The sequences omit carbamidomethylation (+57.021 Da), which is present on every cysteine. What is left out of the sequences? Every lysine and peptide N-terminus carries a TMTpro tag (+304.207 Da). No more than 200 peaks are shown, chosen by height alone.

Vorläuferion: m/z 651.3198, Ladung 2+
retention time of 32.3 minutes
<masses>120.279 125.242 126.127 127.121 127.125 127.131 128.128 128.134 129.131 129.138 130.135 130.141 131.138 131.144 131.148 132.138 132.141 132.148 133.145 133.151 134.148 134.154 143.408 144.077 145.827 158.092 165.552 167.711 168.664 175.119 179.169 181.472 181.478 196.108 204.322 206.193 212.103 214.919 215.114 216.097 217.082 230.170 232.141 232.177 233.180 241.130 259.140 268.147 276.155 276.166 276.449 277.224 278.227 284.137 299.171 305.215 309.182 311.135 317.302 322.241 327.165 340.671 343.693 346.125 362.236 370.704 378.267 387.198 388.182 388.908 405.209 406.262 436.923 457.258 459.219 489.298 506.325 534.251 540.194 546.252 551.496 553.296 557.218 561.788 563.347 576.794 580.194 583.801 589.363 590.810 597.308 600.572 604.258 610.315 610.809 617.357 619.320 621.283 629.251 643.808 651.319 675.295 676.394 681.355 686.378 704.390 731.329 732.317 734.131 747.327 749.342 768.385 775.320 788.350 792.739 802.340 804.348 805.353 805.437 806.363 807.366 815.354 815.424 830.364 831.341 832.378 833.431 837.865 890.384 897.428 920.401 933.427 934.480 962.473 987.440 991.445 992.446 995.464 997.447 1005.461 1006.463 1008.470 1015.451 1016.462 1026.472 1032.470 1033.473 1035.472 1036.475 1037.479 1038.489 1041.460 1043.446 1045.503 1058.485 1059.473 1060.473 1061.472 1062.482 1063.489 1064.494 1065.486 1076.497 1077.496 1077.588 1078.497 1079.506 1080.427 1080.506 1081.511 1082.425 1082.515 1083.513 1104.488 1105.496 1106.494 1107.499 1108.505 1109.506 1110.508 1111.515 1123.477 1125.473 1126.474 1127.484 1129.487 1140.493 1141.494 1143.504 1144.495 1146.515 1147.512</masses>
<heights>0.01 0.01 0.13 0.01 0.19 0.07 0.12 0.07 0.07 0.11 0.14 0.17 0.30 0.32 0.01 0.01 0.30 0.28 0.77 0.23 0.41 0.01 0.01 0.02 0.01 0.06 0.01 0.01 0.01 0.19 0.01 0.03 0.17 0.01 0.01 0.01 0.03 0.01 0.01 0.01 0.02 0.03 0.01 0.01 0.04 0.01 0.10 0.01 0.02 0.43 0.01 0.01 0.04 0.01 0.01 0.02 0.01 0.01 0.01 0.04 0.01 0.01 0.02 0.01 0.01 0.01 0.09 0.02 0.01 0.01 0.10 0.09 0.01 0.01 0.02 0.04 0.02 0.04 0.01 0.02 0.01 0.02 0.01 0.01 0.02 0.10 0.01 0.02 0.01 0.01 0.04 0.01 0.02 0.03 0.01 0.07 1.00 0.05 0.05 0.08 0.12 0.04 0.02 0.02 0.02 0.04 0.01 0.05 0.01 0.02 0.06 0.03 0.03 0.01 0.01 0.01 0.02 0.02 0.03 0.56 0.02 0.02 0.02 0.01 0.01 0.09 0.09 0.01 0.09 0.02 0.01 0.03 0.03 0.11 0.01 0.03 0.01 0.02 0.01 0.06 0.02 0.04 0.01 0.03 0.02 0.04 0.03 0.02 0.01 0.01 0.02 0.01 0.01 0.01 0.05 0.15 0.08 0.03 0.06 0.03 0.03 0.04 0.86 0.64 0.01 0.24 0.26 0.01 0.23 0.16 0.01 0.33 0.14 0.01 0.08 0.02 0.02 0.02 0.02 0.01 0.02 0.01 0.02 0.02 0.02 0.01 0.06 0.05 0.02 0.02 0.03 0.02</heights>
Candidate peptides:
1. TM[Oxidation]QSEETR [0.99]
Mods: oxidation on M2
Precursor error: -0.2 ppm
Cleavages seen: 7 of 7
Measured neutral mass: 1300.625 Da
Assignments:
reporter 126.127
reporter 127.121
reporter 127.125
reporter 127.131
reporter 128.128
reporter 128.134
reporter 129.131
reporter 129.138
reporter 130.135
reporter 130.141
reporter 131.138
reporter 131.144
reporter 131.148
reporter 132.138
reporter 132.141
reporter 132.148
reporter 133.145
reporter 133.151
reporter 134.148
reporter 134.154
y1-NH3 158.092
y1 175.119
y2-NH3 259.140
y2 276.166
tag ion 305.215
int SEE 346.125
a1 378.267
y3-H2O 387.198
y3-NH3 388.182
y3 405.209
b1 406.262
b2-CH4SO 489.298
y4 534.251
b2 553.296
y5-NH3 604.258
b3-CH4SO 617.357
precursor-CH4SO(2+) 619.320
y5 621.283
precursor(2+) 651.319
b3 681.355
b4-CH4SO 704.390
y6-H2O 731.329
y6-NH3 732.317
y6 749.342
b4 768.385
y7-CH4SO 832.378
b5-CH4SO 833.431
b5 897.428
b6-CH4SO 962.473
b6-H2O 1008.470
b6 1026.472

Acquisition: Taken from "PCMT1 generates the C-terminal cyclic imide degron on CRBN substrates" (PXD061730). Organisms in this study: Homo sapiens and Mus musculus. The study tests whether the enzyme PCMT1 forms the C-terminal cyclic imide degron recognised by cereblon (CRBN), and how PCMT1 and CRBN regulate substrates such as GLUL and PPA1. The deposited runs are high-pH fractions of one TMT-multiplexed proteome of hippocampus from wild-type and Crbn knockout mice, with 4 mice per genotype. Experimental condition: run type: fraction series; material: hippocampus; tmt channels: wild type and Crbn knockout mice (4 each); fraction: 4. The proteins underwent trypsin digestion. Note that the data were acquired on Orbitrap Eclipse with HCD fragmentation.